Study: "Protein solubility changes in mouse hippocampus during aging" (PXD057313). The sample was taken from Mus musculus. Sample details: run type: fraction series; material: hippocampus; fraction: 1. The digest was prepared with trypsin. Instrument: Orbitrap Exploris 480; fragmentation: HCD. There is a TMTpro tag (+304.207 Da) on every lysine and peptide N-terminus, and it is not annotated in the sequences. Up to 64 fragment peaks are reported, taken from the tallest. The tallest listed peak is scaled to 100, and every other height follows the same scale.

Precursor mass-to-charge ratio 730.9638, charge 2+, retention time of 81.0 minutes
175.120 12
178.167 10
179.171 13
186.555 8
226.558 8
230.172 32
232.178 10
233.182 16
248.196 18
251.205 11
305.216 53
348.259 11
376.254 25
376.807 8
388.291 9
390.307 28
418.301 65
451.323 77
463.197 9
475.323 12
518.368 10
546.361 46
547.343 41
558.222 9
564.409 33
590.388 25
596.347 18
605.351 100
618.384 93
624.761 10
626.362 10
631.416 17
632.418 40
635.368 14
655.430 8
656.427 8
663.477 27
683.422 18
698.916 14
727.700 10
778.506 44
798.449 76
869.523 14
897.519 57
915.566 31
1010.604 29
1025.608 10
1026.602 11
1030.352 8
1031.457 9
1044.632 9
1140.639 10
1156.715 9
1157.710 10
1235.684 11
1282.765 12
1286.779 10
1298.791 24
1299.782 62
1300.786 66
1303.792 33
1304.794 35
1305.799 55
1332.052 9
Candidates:
1) LQHDVLK (very strong)
Mods: only the fixed ones
Chemical formula: C54[13C]14H115N13[15N]4O17
Explained intensity: 39%
Cleavages seen: 6 of 6
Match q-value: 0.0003
Organism: Mus musculus
Observed mass: 1459.913 Da
Fragment matches:
305.216: cleaved tag
390.307: a(1)
418.301: b(1)
451.323: y(1)
518.368: a(2)
546.361: b(2)
564.409: y(2)
655.430: a(3)
663.477: y(3)
683.422: b(3)
778.506: y(4)
798.449: b(4)
869.523: a(5)
897.519: b(5)
915.566: y(5)
1010.604: b(6)
1025.608: y(6)-H2O
1026.602: y(6)-NH3